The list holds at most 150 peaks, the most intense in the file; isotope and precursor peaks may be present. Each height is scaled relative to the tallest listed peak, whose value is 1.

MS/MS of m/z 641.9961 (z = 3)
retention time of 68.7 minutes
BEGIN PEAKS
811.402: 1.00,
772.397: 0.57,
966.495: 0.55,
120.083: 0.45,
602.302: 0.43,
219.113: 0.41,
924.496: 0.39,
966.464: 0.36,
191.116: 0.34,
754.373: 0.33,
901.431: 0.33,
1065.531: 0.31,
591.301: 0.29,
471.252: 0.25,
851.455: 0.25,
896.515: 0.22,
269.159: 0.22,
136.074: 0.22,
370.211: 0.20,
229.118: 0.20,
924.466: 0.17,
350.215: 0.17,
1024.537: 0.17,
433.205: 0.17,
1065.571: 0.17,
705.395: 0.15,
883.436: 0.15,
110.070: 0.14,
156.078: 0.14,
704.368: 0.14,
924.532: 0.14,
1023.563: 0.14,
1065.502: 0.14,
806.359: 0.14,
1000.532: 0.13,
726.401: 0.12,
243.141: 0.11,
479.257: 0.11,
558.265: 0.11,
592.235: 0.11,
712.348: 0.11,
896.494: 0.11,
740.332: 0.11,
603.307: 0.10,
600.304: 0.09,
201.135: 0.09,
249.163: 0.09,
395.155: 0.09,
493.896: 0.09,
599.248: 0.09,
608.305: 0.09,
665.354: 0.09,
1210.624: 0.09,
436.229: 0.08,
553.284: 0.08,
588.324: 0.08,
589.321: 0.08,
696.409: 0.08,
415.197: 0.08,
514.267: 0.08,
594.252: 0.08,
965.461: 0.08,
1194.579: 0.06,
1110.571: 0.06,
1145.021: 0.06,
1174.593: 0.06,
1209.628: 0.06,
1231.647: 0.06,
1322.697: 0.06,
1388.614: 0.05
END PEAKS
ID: VIHEQFGIVEGLMTTIH
Probability correct: 99%
Modified residues: none
Elemental formula: C87H138N22O25S
Calculated monoisotopic mass: 1922.9924 Da
Share of listed intensity explained: 44%
Cleavages seen: 13 of 16
Protein's organism: Pan troglodytes
Neutral mass: 1922.966 Da
Peak identities: 110.07: immonium H, 120.08: immonium F, 156.08: y(1), 269.16: y(2), 350.22: b(3), 370.21: y(3), 471.25: y(4), 479.26: b(4), 602.30: y(5), 603.31: y(5) isotope, 754.37: b(6), 772.40: y(7), 811.40: b(7), 883.44: y(8)-H2O, 896.49: a(8), 901.43: y(8), 924.50: b(8), 1000.53: y(9), 1023.56: b(9), 1209.63: b(11), 1322.70: b(12)

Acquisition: Species listed for the study: Pan troglodytes and Pongo pygmaeus. Experimental condition: material: sperm cells. The digest was prepared with trypsin. Analysis was carried out on Orbitrap Fusion.